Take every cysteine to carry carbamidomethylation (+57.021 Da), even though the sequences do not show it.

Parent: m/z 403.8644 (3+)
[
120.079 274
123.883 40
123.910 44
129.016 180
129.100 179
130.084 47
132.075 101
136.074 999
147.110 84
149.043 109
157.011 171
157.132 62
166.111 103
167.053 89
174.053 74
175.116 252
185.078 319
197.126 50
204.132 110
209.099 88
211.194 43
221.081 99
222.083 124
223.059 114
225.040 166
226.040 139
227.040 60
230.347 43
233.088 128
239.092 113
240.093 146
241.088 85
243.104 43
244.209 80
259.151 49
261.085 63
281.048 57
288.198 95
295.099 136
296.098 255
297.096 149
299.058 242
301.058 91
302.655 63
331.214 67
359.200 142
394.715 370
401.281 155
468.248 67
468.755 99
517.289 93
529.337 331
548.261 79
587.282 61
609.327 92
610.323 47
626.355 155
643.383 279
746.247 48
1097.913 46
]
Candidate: NCFAIASDRR (99%)
Mods: only the fixed ones; Chemical formula: C49H80N18O16S; Calculated mass: 1208.5720 Da; Precursor mass error: -0.6 ppm; Matched intensity: 18%; Bond coverage: 7 of 9; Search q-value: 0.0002; Residues whose order the peaks leave open: A6-D8
Labelled peaks:
| m/z | ion |
|---|---|
| 394.72 | y7²⁺ |
| 120.08 | imm(F) |
| 175.12 | y1 |
| 359.20 | y6²⁺ |
| 166.11 | y2²⁺ |
| 548.26 | y9²⁺ |
| 331.21 | y2 |
| 468.25 | y8²⁺ |
| 302.66 | y5²⁺ |
| 587.28 | y5-NH3 |

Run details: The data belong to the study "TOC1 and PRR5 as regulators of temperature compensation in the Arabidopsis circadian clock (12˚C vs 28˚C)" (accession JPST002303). Material from Arabidopsis thaliana was analysed. Proteins were digested with trypsin. Run on Orbitrap Exploris 480, fragmented with HCD.